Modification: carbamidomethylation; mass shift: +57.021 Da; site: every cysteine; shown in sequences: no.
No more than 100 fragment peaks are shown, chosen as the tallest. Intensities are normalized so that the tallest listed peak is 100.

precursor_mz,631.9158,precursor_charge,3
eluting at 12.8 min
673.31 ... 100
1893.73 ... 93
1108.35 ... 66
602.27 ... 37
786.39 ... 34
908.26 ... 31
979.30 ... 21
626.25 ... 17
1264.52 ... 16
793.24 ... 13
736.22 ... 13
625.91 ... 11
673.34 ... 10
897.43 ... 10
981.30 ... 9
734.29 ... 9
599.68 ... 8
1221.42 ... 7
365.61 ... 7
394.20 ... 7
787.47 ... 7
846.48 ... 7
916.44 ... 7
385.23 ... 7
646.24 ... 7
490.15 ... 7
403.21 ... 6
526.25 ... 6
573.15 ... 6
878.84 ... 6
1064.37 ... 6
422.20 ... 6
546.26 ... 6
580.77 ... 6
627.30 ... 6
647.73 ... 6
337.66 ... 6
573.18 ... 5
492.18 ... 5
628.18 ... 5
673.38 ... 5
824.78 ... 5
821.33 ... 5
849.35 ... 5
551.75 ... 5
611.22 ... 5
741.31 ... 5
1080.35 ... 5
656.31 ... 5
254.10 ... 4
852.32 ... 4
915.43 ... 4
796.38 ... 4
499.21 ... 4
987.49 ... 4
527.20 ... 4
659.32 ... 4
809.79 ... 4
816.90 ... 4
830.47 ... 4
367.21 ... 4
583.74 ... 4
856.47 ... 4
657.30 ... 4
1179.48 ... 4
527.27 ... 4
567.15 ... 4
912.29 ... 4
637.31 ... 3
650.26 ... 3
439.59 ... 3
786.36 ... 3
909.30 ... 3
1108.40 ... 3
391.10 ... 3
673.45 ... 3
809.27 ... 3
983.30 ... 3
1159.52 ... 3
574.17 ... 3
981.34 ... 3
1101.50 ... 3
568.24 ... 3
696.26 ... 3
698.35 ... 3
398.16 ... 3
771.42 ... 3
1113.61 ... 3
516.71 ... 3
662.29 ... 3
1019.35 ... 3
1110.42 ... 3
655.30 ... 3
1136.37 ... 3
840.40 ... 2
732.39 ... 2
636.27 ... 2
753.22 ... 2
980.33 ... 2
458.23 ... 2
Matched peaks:
* 367.21 = y3-H2O
* 458.23 = y8++
* 573.15 = b4
* 602.27 = y5
* 611.22 = b10++
* 625.91 = prec-H2O+++
* 626.25 = prec-NH3+++
* 655.30 = y6-H2O
* 673.31 = y6
* 736.22 = b5
* 741.31 = y13++
* 786.39 = y7
* 793.24 = b6
* 821.33 = y14++
* 878.84 = y15++
* 897.43 = y8-H2O
* 908.26 = b7
* 915.43 = y8
* 979.30 = b8
* 1080.35 = a9
* 1101.50 = y10
* 1108.35 = b9
* 1221.42 = b10
* 1893.73 = prec
Proposed sequence: HDCCYGDAEIAGCHTK (almost certain)
Chemical formula: C75H112N24O28S3
Cleavages seen: 11 of 15
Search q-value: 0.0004
Neutral mass: 1892.726 Da
Order taken from the database: G12-K16

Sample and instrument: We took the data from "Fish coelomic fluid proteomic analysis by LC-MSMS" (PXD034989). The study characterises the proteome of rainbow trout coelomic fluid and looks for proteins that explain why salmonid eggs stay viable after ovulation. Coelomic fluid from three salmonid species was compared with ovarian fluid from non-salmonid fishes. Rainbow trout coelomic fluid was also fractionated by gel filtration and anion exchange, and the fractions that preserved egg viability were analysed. Experimental condition: organism: Oncorhynchus mykiss. Enzymatic digestion was performed using trypsin. What were the spectra measured on? timsTOF Pro.